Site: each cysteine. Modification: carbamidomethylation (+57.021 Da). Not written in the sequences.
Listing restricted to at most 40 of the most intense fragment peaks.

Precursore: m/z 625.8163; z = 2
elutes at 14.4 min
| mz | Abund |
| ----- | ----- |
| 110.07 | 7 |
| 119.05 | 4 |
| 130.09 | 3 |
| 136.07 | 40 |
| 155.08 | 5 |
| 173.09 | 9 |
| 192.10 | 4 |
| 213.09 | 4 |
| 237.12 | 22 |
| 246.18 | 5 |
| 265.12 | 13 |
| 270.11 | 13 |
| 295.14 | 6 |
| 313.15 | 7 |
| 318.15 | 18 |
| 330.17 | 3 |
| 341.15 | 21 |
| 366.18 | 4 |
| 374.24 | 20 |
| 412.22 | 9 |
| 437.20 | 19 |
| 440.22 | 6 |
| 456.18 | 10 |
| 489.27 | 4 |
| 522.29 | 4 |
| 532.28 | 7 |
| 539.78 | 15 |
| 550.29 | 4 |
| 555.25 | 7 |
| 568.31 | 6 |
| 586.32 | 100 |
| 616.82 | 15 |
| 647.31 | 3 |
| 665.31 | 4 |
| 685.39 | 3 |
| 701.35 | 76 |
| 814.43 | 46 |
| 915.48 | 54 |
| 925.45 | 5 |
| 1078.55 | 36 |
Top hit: ATYTLDPDGAVK, probability 99%
Formula: C55H87N13O20; Theoretical neutral mass: 1249.6190 Da; Mass error: -0.8 ppm; Explained intensity: 89%; Bond coverage: 8 of 11; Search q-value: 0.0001; Neutral mass: 1249.618 Da; Residues whose order the peaks leave open: A1-T2, G9-A10, V11-K12
Identified fragments: 586.32 y6, 701.35 y7, 915.48 y9, 814.43 y8, 136.07 Y immonium, 1078.55 y10, 237.12 internal TY-CO, 341.15 internal PDGA, 374.24 y4, 437.20 b4, 318.15 b3-H2O, 616.82 prec-H2O 2+, 539.78 y10 2+, 270.11 internal PDG, 265.12 internal TY, 173.09 b2, 532.28 b5-H2O, 440.22 internal PDGAV, 568.31 y6-H2O, 246.18 y2, 522.29 a5, 550.29 b5, 213.09 internal DP, 489.27 y5, 665.31 b6, 647.31 b6-H2O, 330.17 internal TLD, 130.09 y1-NH3

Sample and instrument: Experimental condition: organism: Hordeum vulgare; strain: Golden Promise; material: embryo; extract: phosphopeptide enrichment (HAMMOC, titania). Proteolysis: trypsin. The peptides were measured on TripleTOF 5600.